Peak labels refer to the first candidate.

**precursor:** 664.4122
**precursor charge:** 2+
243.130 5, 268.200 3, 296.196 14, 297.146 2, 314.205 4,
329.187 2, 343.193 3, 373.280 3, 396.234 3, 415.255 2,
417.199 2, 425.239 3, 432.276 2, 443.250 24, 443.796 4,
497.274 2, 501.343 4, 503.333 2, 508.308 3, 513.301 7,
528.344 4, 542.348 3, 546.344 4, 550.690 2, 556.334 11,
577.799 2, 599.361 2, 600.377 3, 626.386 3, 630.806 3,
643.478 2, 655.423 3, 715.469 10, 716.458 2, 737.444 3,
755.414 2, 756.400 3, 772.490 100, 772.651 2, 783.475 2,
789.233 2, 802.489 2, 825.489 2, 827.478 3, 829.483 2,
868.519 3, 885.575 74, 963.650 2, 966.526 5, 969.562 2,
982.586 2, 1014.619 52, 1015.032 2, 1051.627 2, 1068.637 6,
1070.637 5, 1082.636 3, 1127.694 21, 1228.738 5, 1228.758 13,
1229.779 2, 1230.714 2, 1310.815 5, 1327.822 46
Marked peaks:
373.280  y3 +LIK
501.343  y4 +Q
715.469  y5 +K(hib)
772.490  y6 +G
885.575  y7 +I
1014.619  y8 +E
1127.694  y9 +L
1228.758  y10 +T
314.205  b3 +VTL
443.250  b4 +E
556.334  b5 +I
827.478  b7 +GK(hib)
1068.637  b9 +QL
296.196  b3-H2O
425.239  b4-H2O
415.255  a4
1327.822  precursor
513.301  int IGK(hib)Q
First choice: VTLEIGK(hib)QLIK (prob. 90%)
Mods: hydroxyisobutyrylation on K7
Calculated mass: 1326.8123 Da
Mass error: -1.8 ppm
Bonds covered: 9 of 10
Protein: 2,4-dienoyl-CoA reductase [(3E)-enoyl-CoA-producing], mitochondrial (Decr1, Q9CQ62)
Species: Mus musculus
Stretches of unproven order: I10-K11

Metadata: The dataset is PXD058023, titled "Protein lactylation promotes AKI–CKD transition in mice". The sample analysed here came from Mus musculus. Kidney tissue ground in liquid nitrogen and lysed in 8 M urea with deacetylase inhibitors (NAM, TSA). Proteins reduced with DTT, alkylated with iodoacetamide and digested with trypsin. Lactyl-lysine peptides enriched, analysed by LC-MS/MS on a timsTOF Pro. Sample details: material: kidney. Digest: trypsin. The spectra were recorded on timsTOF Pro. These are deconvoluted peaks, so an ion of higher charge, the precursor included, can appear at its 1+ m/z.